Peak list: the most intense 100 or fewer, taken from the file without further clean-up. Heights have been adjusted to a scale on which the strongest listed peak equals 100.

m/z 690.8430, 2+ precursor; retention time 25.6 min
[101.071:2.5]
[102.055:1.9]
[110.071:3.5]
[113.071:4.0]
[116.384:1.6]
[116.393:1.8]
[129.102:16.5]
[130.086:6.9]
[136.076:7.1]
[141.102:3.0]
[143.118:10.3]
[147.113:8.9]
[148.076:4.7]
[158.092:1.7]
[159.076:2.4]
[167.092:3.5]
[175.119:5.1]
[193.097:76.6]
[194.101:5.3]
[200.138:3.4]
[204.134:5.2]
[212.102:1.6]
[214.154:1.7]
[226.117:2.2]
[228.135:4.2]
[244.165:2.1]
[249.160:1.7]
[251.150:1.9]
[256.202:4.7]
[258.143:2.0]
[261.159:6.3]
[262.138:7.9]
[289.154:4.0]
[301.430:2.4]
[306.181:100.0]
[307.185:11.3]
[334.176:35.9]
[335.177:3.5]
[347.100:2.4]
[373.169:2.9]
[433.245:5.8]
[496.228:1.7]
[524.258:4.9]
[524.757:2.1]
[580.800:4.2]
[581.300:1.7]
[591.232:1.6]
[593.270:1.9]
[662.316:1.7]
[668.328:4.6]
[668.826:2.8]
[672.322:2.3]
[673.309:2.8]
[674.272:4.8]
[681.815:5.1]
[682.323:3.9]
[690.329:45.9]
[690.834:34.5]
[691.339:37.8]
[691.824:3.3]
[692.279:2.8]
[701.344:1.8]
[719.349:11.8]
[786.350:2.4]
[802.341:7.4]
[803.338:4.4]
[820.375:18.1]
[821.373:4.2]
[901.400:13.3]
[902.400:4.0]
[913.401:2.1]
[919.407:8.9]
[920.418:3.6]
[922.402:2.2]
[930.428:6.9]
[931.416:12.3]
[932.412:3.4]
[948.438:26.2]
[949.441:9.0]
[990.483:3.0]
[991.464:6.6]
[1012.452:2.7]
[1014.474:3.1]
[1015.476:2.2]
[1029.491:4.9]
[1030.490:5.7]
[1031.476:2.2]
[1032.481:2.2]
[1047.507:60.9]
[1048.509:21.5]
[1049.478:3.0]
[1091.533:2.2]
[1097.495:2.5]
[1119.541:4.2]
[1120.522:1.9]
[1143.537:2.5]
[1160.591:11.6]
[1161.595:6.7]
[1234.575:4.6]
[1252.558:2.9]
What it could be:
1. [+57.0215]-YLVQTGRDEDK - 0.70
Fragment ions:
147.11	y1
262.14	y2
662.32	y5
820.38	y7
948.44	y8
1047.51	y9
524.26	y9 2+
1160.59	y10
580.80	y10 2+
334.18	b2
433.25	b3
1119.54	b9
1234.58	b10
129.10	y1-H2O
130.09	y1-NH3
373.17	y3-H2O
930.43	y8-H2O
931.42	y8-NH3
1029.49	y9-H2O
1030.49	y9-NH3
193.10	a1
306.18	a2
159.08	int. TG
200.14	int. VQ-CO
228.14	int. VQ
101.07	Imm-Q
102.06	Imm-E
136.08	Imm-Y
194.10	a1 13C
307.19	a2 13C
335.18	b2 13C
524.76	y9 2+ 13C
581.30	y10 2+ 13C
821.37	y7 13C
932.41	y8-NH3 13C
949.44	y8 13C
1048.51	y9 13C
1161.60	y10 13C

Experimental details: Taxon: Equus caballus. Sample details: material: embryo (conceptus). Proteolysis: trypsin. Fragmentation: HCD; instrument: Q Exactive HF.